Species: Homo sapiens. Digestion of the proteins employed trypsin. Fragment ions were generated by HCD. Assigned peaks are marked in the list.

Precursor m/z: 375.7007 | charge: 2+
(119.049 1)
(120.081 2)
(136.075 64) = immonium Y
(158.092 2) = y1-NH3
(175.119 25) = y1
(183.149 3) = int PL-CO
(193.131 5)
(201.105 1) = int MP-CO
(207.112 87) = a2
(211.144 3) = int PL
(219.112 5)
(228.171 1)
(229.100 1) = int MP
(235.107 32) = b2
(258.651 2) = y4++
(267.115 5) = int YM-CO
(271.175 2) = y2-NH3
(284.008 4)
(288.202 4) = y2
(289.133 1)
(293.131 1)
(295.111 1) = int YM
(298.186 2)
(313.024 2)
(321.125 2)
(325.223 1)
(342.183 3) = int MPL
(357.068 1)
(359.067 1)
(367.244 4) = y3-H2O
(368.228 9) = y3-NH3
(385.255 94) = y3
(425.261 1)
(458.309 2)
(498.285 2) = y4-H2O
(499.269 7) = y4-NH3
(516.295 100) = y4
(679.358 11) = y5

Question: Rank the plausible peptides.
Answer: {"AYMPLR": "high"}

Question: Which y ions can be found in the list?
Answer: y1, y2, y3, y4 and y5.